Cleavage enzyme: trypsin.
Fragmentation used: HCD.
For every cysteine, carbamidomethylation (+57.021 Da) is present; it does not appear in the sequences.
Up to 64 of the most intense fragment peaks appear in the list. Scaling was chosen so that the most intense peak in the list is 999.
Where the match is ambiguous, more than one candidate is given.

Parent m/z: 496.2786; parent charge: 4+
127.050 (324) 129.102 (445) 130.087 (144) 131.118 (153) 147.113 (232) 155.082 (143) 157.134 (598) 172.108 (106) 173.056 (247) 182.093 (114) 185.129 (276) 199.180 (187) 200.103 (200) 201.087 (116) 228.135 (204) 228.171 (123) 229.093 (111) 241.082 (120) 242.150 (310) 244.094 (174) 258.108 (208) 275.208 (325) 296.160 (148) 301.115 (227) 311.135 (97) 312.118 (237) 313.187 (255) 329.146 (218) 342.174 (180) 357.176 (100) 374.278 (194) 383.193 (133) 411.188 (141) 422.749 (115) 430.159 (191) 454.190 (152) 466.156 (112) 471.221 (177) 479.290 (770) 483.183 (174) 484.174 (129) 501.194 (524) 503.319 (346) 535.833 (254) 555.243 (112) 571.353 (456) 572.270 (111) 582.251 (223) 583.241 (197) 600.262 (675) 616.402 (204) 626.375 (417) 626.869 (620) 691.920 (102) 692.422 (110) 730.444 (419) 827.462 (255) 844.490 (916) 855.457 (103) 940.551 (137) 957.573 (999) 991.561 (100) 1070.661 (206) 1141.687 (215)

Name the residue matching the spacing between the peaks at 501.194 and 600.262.
Taking the difference yields 99.068, in agreement with valine (V), residue mass 99.068.

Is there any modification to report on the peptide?
The answer is no.

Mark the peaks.
y1-H2O: 129.102
y1-NH3: 130.087
y1: 147.113
AI-CO internal: 157.134
QA-CO internal: 172.108
b2: 173.056
AI internal: 185.129
QA internal: 200.103
EA internal: 201.087
LN internal: 228.135
VK internal: 228.171
NN internal: 229.093
LQ internal: 242.150
DQ internal: 244.094
QE internal: 258.108
y2: 275.208
b3: 301.115
QEA-H2O internal: 311.135
LQA internal: 313.187
QEA internal: 329.146
NLE internal: 357.176
y3: 374.278
y7^2: 422.749
b4: 430.159
NNLE internal: 471.221
y8^2: 479.290
b5-H2O: 483.183
b5-NH3: 484.174
b5: 501.194
y4: 503.319
y9^2: 535.833
y10^2: 571.353
a6: 572.270
b6-H2O: 582.251
b6-NH3: 583.241
b6: 600.262
y5: 616.402
y11-H2O^2: 626.375
y11-NH3^2: 626.869
y12^2: 691.920
y12^2 isotope: 692.422
y6: 730.444
y7-NH3: 827.462
y7: 844.490
y8-NH3: 940.551
y8: 957.573
y9: 1070.661
y10: 1141.687

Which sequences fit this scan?
GDQEAVLQAILNNLEVKK
P(correct): 99%
Not ruled out: none in contention

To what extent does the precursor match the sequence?
m/z calculated: 496.2784. Resulting error: +0.4 ppm.

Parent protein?
Beta-1,3-galactosyl-O-glycosyl-glycoprotein beta-1,6-N-acetylglucosaminyltransferase 3 (GCNT3, O95395), residues 76 to 93.

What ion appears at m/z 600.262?
The peak at m/z 600.262 is the ion b6, which here means the first 6 residues (GDQEAV), charge 1+.